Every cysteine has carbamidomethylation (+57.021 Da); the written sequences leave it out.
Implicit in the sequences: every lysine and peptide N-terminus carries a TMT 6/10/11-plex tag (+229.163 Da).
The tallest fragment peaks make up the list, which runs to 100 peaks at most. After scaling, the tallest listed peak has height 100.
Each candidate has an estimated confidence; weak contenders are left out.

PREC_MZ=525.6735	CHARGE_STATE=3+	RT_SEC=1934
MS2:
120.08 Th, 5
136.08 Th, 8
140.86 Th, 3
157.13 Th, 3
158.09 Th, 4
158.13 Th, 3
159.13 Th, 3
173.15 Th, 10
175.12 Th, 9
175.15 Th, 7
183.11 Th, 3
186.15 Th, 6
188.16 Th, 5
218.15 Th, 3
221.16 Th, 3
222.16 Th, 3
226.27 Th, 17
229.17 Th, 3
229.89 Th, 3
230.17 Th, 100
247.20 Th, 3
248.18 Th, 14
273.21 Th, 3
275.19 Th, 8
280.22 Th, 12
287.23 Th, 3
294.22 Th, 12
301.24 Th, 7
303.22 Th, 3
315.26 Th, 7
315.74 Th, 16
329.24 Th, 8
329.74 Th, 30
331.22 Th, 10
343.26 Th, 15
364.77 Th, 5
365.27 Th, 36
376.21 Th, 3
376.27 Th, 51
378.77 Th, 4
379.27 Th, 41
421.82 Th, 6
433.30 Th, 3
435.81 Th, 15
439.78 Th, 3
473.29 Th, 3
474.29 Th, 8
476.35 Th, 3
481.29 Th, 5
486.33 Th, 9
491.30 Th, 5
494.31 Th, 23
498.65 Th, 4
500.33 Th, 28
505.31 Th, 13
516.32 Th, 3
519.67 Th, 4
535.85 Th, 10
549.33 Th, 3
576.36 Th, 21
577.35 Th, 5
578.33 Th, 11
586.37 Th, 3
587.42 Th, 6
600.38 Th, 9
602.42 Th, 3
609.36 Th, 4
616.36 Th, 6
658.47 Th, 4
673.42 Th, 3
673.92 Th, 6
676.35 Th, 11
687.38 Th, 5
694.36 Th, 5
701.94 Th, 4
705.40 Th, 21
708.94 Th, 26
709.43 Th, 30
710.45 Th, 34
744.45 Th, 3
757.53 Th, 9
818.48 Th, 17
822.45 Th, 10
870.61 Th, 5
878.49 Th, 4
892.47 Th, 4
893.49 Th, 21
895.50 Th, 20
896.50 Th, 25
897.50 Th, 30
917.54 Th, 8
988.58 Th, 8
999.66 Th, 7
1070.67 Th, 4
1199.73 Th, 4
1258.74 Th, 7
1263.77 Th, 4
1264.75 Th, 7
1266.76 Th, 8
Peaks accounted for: y1 +K at 376.27, y2 +E at 505.31, y3 +A at 576.36, y4 +E at 705.40, y5 +I at 818.48, y6 +V at 917.54, y7 +A at 988.58, b1 +K at 587.42, b1^2+ at 294.22, b2 +A at 658.47, b2^2+ at 329.74, b3 +V at 757.53, b3^2+ at 379.27, b4 +I at 870.61, b4^2+ at 435.81, b5 +E at 999.66, b5^2+ at 500.33, b6^2+ +A at 535.85, b7 +E at 1199.73, b7^2+ at 600.38, y4-H2O at 687.38, p-H2O^3+ at 519.67, tag ion at 230.17
Possible peptides:
- KAVIEAEK (prob. 0.99)
Mods: only the fixed ones | Theoretical neutral mass: 1574.0012 Da | Precursor error: -1.6 ppm | Backbone bonds with an ion: 7 of 7 | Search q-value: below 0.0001 | Protein: Erlin-1 (ERLIN1, O75477) | Position in protein: 215-222

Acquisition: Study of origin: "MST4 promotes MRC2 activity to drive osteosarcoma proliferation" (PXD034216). The sample is from Homo sapiens. The study examines how the kinase MST4 drives osteosarcoma cell proliferation. SaOS-2 osteosarcoma cells overexpressing MST4 were compared with empty-vector control cells (three dish replicates each) by TMT-labelled quantitative proteomics, with follow-up PRM validation and siRNA knockdown of candidate proteins. Experimental condition: strain: SaOS-2; material: osteosarcoma cells; tmt mix: MST4 overexpression and empty vector control, three replicates each. Protease: trypsin. How were the spectra acquired? On Orbitrap Fusion, using HCD.